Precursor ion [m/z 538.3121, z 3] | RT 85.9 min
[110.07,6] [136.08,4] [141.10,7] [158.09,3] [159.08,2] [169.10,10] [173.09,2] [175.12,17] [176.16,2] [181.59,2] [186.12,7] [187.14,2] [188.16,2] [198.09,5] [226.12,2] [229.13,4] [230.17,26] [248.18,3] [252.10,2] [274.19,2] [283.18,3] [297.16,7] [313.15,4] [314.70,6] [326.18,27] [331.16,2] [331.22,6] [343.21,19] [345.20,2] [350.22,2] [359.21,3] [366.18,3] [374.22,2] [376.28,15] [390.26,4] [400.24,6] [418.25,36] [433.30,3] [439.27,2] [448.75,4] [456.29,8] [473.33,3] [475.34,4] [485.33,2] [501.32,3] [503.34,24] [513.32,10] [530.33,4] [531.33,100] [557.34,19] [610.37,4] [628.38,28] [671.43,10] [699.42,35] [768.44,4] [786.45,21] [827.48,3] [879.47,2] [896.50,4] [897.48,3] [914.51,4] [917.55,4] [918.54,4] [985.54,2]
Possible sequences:
1) (+229.16)-TSLPAQSAATLPAR, 99%
Modified residues: a TMT 6/10/11-plex tag on the N-terminus
Formula: C67[13C]4H122N19[15N]O22
Mass error: -0.1 ppm
Backbone bonds with an ion: 10 of 13
Observed mass: 1611.914 Da
Residues the ladder does not order: P4-A5, P12-A13
Labelled peaks: 141.10 is internal PA-28, 158.09 is y1-17, 159.08 is internal SA, 169.10 is internal PA, 173.09 is internal AT, 175.12 is y1, 229.13 is y2-17, 230.17 is whole tag, 297.16 is internal PAQ, 326.18 is y3-17, 331.16 is internal SAAT, 331.22 is b1, 343.21 is y3, 390.26 is a2, 400.24 is b2-18, 418.25 is b2, 439.27 is y4-17, 448.75 is y9-18^2, 456.29 is y4, 503.34 is a3, 513.32 is b3-18, 531.33 is b3, 557.34 is y5, 671.43 is a5, 699.42 is b5, 768.44 is y8-18, 786.45 is y8, 827.48 is b6, 896.50 is b7-18, 897.48 is b7-17, 914.51 is b7

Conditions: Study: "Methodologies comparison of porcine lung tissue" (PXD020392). Source species: Sus scrofa domesticus. Conditions of this sample: material: lung tissue; tmt mix: control and hydrogen sulfide inhalation lung samples; fraction: fraction 4. Protein cleavage by trypsin. MS instrument: Orbitrap Fusion Lumos | fragmentation: HCD.